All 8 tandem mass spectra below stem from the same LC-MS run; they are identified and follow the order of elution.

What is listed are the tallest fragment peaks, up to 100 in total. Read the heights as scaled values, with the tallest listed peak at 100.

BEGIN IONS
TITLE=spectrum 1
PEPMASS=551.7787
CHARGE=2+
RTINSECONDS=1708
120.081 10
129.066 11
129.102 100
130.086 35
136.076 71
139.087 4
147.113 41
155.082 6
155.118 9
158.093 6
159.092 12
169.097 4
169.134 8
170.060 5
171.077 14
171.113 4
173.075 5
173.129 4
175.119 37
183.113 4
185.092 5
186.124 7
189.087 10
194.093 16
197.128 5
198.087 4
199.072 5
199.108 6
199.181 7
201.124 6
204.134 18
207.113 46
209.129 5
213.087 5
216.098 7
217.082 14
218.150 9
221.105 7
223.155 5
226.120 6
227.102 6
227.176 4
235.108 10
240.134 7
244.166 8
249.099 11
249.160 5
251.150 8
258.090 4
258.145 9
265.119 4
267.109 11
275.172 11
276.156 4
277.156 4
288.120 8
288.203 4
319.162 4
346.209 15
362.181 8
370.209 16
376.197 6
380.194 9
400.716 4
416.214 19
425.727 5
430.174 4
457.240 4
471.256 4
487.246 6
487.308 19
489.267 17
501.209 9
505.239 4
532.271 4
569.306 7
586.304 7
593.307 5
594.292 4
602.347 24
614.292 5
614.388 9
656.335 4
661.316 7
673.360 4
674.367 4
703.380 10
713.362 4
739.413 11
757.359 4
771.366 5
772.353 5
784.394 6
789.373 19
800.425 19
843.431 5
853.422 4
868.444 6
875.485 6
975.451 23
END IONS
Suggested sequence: AYEHLE[Methyl]AGAK - fairly high, 90%
Formula: C49H75N13O16
Precursor mass error: -2.4 ppm
Matched intensity: 44%
Backbone bonds with an ion: 8 of 9
Residues the ladder does not order: A1-Y2
Marked peaks:
- 129.102: y1-H2O
- 130.086: y1-NH3
- 136.076: imm(Y)
- 147.113: y1
- 201.124: y2-NH3
- 207.113: a2
- 218.150: y2
- 235.108: b2
- 258.145: y3-NH3
- 275.172: y3
- 346.209: y4
- 362.181: internal EHL-H2O
- 370.209: y7^2
- 380.194: internal EHL
- 425.727: y8-H2O^2
- 430.174: internal YEH
- 471.256: y5-H2O
- 489.267: y5
- 501.209: b4
- 602.347: y6
- 614.292: b5
- 739.413: y7
- 757.359: b6

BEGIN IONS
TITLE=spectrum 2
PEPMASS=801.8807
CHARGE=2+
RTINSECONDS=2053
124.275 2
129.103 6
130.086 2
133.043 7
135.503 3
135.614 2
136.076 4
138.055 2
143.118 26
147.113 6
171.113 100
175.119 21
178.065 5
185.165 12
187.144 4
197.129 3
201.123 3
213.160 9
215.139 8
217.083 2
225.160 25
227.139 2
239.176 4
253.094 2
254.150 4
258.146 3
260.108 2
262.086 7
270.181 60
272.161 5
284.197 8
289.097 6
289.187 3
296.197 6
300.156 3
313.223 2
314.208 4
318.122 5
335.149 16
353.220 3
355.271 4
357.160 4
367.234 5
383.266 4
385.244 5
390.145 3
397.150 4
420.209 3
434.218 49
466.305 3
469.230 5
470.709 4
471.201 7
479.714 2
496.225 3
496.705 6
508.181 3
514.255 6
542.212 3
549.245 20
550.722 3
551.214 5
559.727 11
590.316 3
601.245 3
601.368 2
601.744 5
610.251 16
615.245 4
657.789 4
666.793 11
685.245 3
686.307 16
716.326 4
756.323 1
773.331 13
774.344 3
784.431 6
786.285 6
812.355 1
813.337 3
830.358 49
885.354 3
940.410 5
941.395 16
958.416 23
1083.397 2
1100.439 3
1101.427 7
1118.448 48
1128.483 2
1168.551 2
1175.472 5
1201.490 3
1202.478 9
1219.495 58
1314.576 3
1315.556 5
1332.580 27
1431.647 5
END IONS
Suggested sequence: VAVLTC[Carbamidomethyl]QGSHDVC[Carbamidomethyl]R picked at isotope +1 - high, 99%
Formula: C64H108N22O22S2
Matched intensity: 82%
Backbone bonds with an ion: 12 of 13
Residues the ladder does not order: V1-A2
Marked peaks:
- 133.043: imm(C(cam))
- 143.118: a2
- 171.113: b2
- 175.119: y1
- 185.165: internal VL-CO
- 187.144: internal LT-CO
- 197.129: internal LT-H2O
- 213.160: internal VL
- 215.139: internal LT
- 253.094: internal HD
- 260.108: internal VC[Carbamidomethyl]
- 262.086: internal TC[Carbamidomethyl]
- 270.181: b3
- 284.197: internal AVL
- 289.097: internal C[Carbamidomethyl]Q
- 296.197: internal VLT-H2O
- 314.208: internal VLT
- 318.122: y2-NH3
- 335.149: y2
- 355.271: a4
- 383.266: b4
- 385.244: internal AVLT
- 390.145: internal TC[Carbamidomethyl]Q
- 397.150: internal GSHD
- 434.218: y3
- 466.305: b5-H2O
- 470.709: y8-H2O^2
- 471.201: y8-NH3^2
- 479.714: y8^2
- 549.245: y4
- 550.722: y9-H2O^2
- 551.214: y9-NH3^2
- 559.727: y9^2
- 601.245: y10-H2O^2
- 601.744: y10-NH3^2
- 610.251: y10^2
- 657.789: y11-H2O^2
- 666.793: y11^2
- 686.307: y5
- 716.326: y12^2
- 773.331: y6
- 812.355: y7-H2O
- 813.337: y7-NH3
- 830.358: y7
- 940.410: y8-H2O
- 941.395: y8-NH3
- 958.416: y8
- 1100.439: y9-H2O
- 1101.427: y9-NH3
- 1118.448: y9
- 1168.551: b11
- 1201.490: y10-H2O
- 1202.478: y10-NH3
- 1219.495: y10
- 1314.576: y11-H2O
- 1315.556: y11-NH3
- 1332.580: y11
- 1431.647: y12

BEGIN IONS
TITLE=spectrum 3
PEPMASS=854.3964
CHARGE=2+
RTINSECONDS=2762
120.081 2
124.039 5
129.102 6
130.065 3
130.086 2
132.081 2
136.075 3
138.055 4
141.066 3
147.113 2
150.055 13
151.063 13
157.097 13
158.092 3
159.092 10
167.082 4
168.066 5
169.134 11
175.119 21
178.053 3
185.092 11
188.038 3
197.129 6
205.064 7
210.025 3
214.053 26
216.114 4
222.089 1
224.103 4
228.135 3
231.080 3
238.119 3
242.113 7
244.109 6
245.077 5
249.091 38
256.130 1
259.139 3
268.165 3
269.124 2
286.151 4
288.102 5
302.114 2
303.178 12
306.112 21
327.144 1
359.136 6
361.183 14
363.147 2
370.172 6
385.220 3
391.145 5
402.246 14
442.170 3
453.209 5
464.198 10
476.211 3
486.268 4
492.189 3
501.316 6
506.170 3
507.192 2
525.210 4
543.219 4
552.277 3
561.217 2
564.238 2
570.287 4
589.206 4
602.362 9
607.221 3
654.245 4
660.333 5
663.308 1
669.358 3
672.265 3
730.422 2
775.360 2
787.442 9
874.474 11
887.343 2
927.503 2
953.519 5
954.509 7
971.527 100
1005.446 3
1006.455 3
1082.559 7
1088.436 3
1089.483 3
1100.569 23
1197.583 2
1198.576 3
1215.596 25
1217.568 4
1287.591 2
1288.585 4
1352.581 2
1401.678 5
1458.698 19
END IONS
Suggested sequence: TM[Oxidation]GWDEPSGQTVVQR picked at isotope +1 - high, 99%
Formula: C71H111N21O26S
Matched intensity: 66%
Backbone bonds with an ion: 13 of 14
Residues the ladder does not order: T1-M2
Marked peaks:
- 158.092: y1-NH3
- 159.092: imm(W)
- 175.119: y1
- 185.092: b2-CH4SO
- 205.064: internal M[Oxidation]G
- 216.114: internal GW-CO
- 228.135: internal VQ
- 231.080: b2-H2O
- 242.113: b3-CH4SO
- 244.109: internal GW
- 245.077: internal DE
- 249.091: b2
- 286.151: y2-NH3
- 288.102: b3-H2O
- 302.114: internal WD
- 303.178: y2
- 306.112: b3
- 359.136: internal GWD
- 370.172: internal PSGQ
- 385.220: y3-NH3
- 391.145: internal M[Oxidation]GW
- 402.246: y3
- 464.198: a4
- 486.268: y9^2
- 492.189: b4
- 501.316: y4
- 506.170: internal M[Oxidation]GWD
- 543.219: b5-CH4SO
- 570.287: internal PSGQTV
- 589.206: b5-H2O
- 602.362: y5
- 607.221: b5
- 672.265: b6-CH4SO
- 730.422: y6
- 787.442: y7
- 874.474: y8
- 953.519: y9-H2O
- 954.509: y9-NH3
- 971.527: y9
- 1082.559: y10-H2O
- 1100.569: y10
- 1197.583: y11-H2O
- 1198.576: y11-NH3
- 1215.596: y11
- 1401.678: y12
- 1458.698: y13

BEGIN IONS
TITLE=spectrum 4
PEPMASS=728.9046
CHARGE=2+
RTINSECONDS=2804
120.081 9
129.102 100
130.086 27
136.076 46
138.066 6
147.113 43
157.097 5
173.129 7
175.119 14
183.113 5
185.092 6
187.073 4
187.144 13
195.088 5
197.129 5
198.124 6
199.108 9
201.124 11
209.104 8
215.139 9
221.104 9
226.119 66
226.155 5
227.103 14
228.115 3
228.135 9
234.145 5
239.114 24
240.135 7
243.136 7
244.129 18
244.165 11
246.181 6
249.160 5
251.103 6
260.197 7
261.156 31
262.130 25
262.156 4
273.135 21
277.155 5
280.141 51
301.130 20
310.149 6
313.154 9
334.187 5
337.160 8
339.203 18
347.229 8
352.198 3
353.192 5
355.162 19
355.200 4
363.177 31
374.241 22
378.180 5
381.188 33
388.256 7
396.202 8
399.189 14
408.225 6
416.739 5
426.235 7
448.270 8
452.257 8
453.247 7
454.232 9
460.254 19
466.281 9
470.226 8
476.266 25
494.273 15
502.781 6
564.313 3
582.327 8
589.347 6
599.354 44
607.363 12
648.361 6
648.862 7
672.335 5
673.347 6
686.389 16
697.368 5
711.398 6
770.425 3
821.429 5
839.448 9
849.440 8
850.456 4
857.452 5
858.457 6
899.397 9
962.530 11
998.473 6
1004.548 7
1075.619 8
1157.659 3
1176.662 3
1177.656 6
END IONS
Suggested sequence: AAHTILYSPQLNK picked at isotope +1 - high, 99%
Formula: C66H106N18O19
Matched intensity: 70%
Backbone bonds with an ion: 9 of 12
Residues the ladder does not order: A1-H3, P9-Q10
Marked peaks:
- 129.102: y1-H2O
- 130.086: y1-NH3
- 136.076: imm(Y)
- 147.113: y1
- 157.097: internal SP-CO
- 185.092: internal SP
- 187.144: internal TI-CO
- 197.129: internal TI-H2O
- 198.124: internal PQ-CO
- 209.104: internal AH
- 215.139: internal TI
- 221.104: internal HT-H2O
- 226.119: internal PQ
- 228.135: internal LN
- 239.114: internal HT
- 244.129: y2-NH3
- 249.160: internal LY-CO
- 251.103: internal YS
- 261.156: y2
- 262.130: b3-H2O
- 277.155: internal LY
- 280.141: b3
- 310.149: internal AHT
- 313.154: internal SPQ
- 334.187: internal HTI-H2O
- 339.203: internal PQL
- 352.198: internal HTI
- 353.192: a4
- 363.177: b4-H2O
- 374.241: y3
- 381.188: b4
- 426.235: internal SPQL
- 453.247: internal PQLN
- 466.281: a5
- 476.266: b5-H2O
- 494.273: b5
- 582.327: y5-NH3
- 589.347: b6-H2O
- 599.354: y5
- 607.363: b6
- 648.361: y11-H2O^2
- 648.862: y11-H2O^2 M+1
- 686.389: y6
- 770.425: b7
- 839.448: b8-H2O
- 849.440: y7
- 857.452: b8
- 858.457: b8 M+1
- 962.530: y8
- 1075.619: y9
- 1176.662: y10
- 1177.656: y10 M+1

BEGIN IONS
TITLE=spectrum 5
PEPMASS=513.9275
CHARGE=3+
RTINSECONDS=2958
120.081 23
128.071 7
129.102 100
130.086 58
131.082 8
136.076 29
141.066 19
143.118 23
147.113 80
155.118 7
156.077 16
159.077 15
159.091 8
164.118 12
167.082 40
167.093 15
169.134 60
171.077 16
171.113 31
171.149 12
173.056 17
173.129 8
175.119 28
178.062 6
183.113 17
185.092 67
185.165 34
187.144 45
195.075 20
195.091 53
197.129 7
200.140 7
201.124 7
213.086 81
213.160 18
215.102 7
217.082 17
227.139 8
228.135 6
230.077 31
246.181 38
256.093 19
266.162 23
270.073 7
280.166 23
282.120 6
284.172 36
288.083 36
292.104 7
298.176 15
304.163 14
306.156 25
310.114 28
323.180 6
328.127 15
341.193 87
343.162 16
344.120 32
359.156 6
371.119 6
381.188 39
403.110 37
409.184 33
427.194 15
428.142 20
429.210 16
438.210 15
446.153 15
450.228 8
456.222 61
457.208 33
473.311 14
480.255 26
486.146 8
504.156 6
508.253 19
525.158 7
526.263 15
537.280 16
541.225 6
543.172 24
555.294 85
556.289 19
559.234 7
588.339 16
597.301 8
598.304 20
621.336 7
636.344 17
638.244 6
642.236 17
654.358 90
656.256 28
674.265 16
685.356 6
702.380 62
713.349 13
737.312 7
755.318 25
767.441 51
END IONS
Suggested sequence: IGTDGDDVLVVN[Deamidated]GHK - high, 99%
Formula: C65H106N18O25
Precursor mass error: +2.0 ppm
Matched intensity: 40%
Backbone bonds with an ion: 10 of 14
Residues the ladder does not order: I1-G2, T3-D6
Marked peaks:
- 129.102: y1-H2O
- 130.086: y1-NH3
- 143.118: a2
- 147.113: y1
- 171.113: b2
- 266.162: y2-H2O
- 284.172: y2
- 288.083: internal DGD
- 310.114: internal N[Deamidated]GH
- 323.180: y3-H2O
- 341.193: y3
- 403.110: internal DGDD
- 409.184: internal VN[Deamidated]GH
- 438.210: y4-H2O
- 456.222: y4
- 508.253: precursor-NH3^3
- 541.225: b6-H2O
- 555.294: y5
- 559.234: b6
- 654.358: y6
- 656.256: b7-H2O
- 674.265: b7
- 755.318: b8-H2O
- 767.441: y7

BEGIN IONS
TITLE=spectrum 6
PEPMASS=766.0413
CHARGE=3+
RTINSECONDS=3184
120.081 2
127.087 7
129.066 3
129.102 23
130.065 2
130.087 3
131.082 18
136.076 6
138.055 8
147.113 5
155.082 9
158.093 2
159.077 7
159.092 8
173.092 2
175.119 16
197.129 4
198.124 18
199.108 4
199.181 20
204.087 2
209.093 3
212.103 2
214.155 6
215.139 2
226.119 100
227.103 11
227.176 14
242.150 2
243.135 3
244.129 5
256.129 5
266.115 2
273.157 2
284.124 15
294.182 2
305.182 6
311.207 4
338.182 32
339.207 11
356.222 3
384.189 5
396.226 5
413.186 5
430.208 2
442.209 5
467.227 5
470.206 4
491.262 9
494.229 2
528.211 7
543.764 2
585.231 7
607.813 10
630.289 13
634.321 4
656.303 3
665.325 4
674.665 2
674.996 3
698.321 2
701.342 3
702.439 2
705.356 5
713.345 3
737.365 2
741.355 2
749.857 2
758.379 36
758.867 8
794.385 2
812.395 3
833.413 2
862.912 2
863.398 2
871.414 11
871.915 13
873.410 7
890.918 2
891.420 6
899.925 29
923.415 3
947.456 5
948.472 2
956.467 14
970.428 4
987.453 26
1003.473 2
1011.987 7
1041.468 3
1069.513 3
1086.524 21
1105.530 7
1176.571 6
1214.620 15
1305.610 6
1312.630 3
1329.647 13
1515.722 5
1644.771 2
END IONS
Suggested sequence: SAPQIGPEWDKVNDKYEYR picked at isotope +1 - high, 99%
Formula: C103H151N27O33
Matched intensity: 72%
Backbone bonds with an ion: 17 of 18
Residues the ladder does not order: S1-A2
Marked peaks:
- 127.087: internal GP-CO
- 131.082: a2
- 136.076: imm(Y)
- 155.082: internal GP
- 158.093: y1-NH3
- 159.077: b2
- 159.092: imm(W)
- 175.119: y1
- 198.124: internal PQ-CO
- 199.108: internal PE-CO
- 209.093: internal PE-H2O
- 214.155: internal QI-CO
- 226.119: internal PQ
- 227.103: internal PE
- 242.150: internal QI
- 244.129: internal DK
- 256.129: b3
- 266.115: internal GPE-H2O
- 284.124: internal GPE
- 338.182: y2
- 384.189: b4
- 396.226: internal PQIG
- 430.208: internal WDK
- 467.227: y3
- 470.206: internal GPEW
- 494.229: y7^2
- 528.211: internal PEWD
- 543.764: y8^2
- 607.813: y9^2
- 630.289: y4
- 634.321: b7-NH3
- 656.303: internal PEWDK
- 665.325: y10^2
- 741.355: y5-NH3
- 749.857: y11-NH3^2
- 758.379: y5
- 833.413: b15^2
- 871.414: y13^2
- 871.915: y13^2 M+1
- 873.410: y6
- 890.918: y14-H2O^2
- 891.420: y14-H2O^2 M+1
- 899.925: y14^2
- 947.456: y15-H2O^2
- 956.467: y15^2
- 970.428: y7-NH3
- 987.453: y7
- 1011.987: y16-NH3^2
- 1086.524: y8
- 1214.620: y9
- 1312.630: y10-NH3
- 1329.647: y10
- 1515.722: y11
- 1644.771: y12

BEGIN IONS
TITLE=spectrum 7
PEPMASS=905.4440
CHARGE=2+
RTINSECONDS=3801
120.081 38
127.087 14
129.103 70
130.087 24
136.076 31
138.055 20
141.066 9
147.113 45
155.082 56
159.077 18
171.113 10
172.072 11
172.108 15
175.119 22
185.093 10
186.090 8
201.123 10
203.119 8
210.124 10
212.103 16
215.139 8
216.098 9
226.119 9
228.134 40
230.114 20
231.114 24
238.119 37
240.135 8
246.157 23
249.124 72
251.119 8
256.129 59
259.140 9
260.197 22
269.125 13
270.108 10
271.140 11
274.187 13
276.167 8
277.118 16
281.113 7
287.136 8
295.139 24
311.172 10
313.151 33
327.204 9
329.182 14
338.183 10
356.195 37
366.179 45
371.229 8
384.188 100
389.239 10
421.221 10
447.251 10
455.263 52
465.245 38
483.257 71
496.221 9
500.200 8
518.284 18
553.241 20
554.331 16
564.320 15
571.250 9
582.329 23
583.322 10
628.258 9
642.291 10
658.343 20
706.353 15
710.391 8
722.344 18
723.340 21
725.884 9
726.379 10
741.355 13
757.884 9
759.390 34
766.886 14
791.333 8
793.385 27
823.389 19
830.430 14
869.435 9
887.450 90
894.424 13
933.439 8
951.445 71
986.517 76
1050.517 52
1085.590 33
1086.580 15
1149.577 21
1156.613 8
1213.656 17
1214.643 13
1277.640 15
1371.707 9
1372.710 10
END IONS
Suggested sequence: EFPGTGAVVGATGM[Oxidation]EELK picked at isotope +1 - high, 99%
Formula: C78H125N19O28S
Matched intensity: 59%
Backbone bonds with an ion: 12 of 17
Residues the ladder does not order: E1-F2, P3-T5, G6-A7, G13-M14
Marked peaks:
- 120.081: imm(F)
- 129.103: y1-H2O
- 130.087: y1-NH3
- 147.113: y1
- 212.103: internal TGA-H2O
- 216.098: internal GTG
- 228.134: internal GAV
- 230.114: internal TGA
- 238.119: internal PGT-H2O
- 249.124: a2
- 256.129: internal PGT
- 260.197: y2
- 277.118: b2
- 287.136: internal GTGA
- 313.151: internal PGTG
- 327.204: internal GAVV
- 329.182: internal TGAV
- 371.229: y3-H2O
- 384.188: internal PGTGA
- 389.239: y3
- 483.257: internal PGTGAV
- 518.284: y4
- 571.250: b6-H2O
- 642.291: b7-H2O
- 658.343: y6-CH4SO
- 722.344: y6
- 741.355: b8-H2O
- 757.884: y16-H2O^2
- 759.390: y7-CH4SO
- 766.886: y16^2
- 823.389: y7
- 830.430: y8-CH4SO
- 887.450: y9-CH4SO
- 894.424: y8
- 933.439: y9-H2O
- 951.445: y9
- 986.517: y10-CH4SO
- 1050.517: y10
- 1085.590: y11-CH4SO
- 1149.577: y11
- 1277.640: y13
- 1371.707: y15-CH4SO
- 1372.710: y15-CH4SO M+1

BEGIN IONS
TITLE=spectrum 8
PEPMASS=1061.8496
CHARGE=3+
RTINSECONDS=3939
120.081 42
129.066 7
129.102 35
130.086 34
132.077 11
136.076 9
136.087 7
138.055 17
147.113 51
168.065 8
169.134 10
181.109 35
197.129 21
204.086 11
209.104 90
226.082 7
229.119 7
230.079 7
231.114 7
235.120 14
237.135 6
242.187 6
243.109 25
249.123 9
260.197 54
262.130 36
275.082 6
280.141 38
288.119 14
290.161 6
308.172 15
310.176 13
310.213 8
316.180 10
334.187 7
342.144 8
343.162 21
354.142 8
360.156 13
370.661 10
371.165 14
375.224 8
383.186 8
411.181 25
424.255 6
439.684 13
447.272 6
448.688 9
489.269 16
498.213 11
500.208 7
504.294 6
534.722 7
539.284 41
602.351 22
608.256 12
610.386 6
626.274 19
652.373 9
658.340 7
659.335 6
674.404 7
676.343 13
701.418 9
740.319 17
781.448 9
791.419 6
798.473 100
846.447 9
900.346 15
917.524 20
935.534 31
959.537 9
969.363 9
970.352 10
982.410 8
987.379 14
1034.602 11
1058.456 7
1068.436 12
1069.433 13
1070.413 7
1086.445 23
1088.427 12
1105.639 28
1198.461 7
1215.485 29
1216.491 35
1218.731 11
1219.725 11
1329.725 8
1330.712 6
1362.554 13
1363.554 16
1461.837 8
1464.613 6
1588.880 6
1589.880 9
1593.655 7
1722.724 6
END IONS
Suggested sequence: HAAMSQNC[Carbamidomethyl]SVEFTEGANQIAVHPVINDIK picked at isotope +3 - high, 98%
Formula: C135H214N40O45S2
Matched intensity: 80%
Backbone bonds with an ion: 23 of 28
Residues the ladder does not order: H1-A2, T13-E14, G15-Q18
Marked peaks:
- 120.081: imm(F)
- 129.066: internal GA
- 129.102: y1-H2O
- 130.086: y1-NH3
- 147.113: y1
- 169.134: internal PV-CO
- 181.109: a2
- 197.129: internal PV
- 209.104: b2
- 229.119: internal VE
- 230.079: internal ND
- 231.114: internal FT-H2O
- 235.120: internal HP
- 237.135: internal VH
- 242.187: y2-H2O
- 243.109: internal QN
- 249.123: internal FT
- 260.197: y2
- 262.130: b3-H2O
- 275.082: internal NC[Carbamidomethyl]
- 280.141: b3
- 288.119: internal TEG
- 308.172: internal AVH
- 310.213: internal PVI
- 334.187: internal VHP
- 343.162: internal IND
- 370.661: b7^2
- 371.165: internal GANQ
- 375.224: y3
- 383.186: a4
- 411.181: b4
- 424.255: internal PVIN
- 447.272: internal HPVI
- 489.269: y4
- 498.213: b5
- 534.722: b10-H2O^2
- 539.284: internal PVIND
- 602.351: y5
- 626.274: b6
- 701.418: y6
- 740.319: b7
- 781.448: y7-NH3
- 798.473: y7
- 900.346: b8
- 917.524: y8-H2O
- 935.534: y8
- 969.363: b9-H2O
- 970.352: b9-NH3
- 987.379: b9
- 1034.602: y9
- 1058.456: a10
- 1068.436: b10-H2O
- 1069.433: b10-H2O M+1
- 1086.445: b10
- 1105.639: y10
- 1198.461: b11-NH3
- 1215.485: b11
- 1216.491: b11 M+1
- 1218.731: y11
- 1219.725: y11 M+1
- 1362.554: b12
- 1363.554: b12 M+1
- 1588.880: y15
- 1589.880: y15 M+1

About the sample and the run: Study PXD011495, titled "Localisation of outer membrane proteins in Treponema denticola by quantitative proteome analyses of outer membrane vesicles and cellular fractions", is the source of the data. This sample is of Treponema denticola ATCC 35405 origin. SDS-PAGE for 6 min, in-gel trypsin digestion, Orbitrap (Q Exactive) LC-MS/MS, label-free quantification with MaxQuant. Digest: trypsin. Spectra were acquired by HCD fragmentation; the instrument was Q Exactive.